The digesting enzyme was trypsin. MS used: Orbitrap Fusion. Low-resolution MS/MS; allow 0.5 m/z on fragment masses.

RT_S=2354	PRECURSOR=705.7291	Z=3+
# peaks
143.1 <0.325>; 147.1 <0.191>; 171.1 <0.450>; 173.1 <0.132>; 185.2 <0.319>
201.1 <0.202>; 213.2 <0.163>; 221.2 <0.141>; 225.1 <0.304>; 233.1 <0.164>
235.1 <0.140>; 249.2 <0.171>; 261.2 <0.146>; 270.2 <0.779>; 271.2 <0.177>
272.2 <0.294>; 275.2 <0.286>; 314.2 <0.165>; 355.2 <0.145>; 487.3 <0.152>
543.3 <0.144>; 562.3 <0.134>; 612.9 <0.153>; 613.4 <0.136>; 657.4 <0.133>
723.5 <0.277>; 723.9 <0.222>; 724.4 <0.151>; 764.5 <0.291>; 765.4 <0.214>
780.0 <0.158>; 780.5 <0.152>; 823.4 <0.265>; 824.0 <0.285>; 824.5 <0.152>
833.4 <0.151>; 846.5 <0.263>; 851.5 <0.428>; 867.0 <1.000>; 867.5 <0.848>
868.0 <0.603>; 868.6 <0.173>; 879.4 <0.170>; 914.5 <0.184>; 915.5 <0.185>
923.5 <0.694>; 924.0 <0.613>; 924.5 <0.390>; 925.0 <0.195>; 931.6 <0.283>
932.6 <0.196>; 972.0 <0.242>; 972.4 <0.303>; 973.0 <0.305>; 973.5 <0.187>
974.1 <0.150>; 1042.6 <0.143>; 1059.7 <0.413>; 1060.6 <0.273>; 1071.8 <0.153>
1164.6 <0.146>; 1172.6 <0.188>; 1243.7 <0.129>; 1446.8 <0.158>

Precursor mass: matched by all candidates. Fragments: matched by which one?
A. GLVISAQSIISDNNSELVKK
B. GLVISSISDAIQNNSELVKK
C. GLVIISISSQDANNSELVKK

GLVISSISDAIQNNSELVKK, candidate B. Ion matches (b and y): 12 for A, 15 for B and 9 for C.

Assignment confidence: confident
Peak assignments: 867.0 is y16++; 270.2 is b3+; 923.5 is y17++; 171.1 is b2+; 1059.7 is y9+; 143.1 is a2+; 973.0 is y18++; 275.2 is y2+; 931.6 is y8+; 723.5 is y13++; 1060.6 is y9+ isotope; 823.4 is y15++; 932.6 is y8+ isotope; 147.1 is y1+; 1172.6 is y10+; 914.5 is y8-NH3+ or y17-H2O++; 780.0 is y14++; 487.3 is y4+; 355.2 is a4+; 1042.6 is y9-NH3+; 613.4 is y11-H2O++; 1243.7 is y11+